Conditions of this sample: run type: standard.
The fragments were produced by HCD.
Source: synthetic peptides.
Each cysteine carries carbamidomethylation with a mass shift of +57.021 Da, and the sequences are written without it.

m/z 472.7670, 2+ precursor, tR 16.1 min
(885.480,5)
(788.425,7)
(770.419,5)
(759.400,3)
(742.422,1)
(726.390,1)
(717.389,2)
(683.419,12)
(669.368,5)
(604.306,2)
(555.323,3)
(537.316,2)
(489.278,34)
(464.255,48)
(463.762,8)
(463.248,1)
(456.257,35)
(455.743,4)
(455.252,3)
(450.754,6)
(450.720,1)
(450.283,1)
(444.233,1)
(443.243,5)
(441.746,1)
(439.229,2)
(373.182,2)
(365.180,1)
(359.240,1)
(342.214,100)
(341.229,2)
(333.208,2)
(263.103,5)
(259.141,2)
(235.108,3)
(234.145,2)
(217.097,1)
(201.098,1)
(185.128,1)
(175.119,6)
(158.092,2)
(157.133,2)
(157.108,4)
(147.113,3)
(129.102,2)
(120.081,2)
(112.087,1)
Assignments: 112.087 is immonium R-NH3, 157.108 is y1-H2O, 157.133 is AL-CO internal, 158.092 is y1-NH3, 175.119 is y1, 185.128 is AL internal, 259.141 is y2-NH3, 341.229 is b3, 373.182 is y3-NH3, 439.229 is b4-NH3, 456.257 is b4, 463.762 is precursor-H2O++, 464.255 is precursor-NH3++, 489.278 is y4, 537.316 is b5-H2O, 555.323 is b5, 604.306 is y5, 669.368 is b6, 717.389 is y6, 742.422 is a7, 770.419 is b7, 788.425 is y7
Likeliest peptide: RALDVNTR, 99%
Formula: C38H69N15O13 | Monoisotopic mass: 943.5199 Da | Matched intensity: 51% | Bonds covered: 7 of 7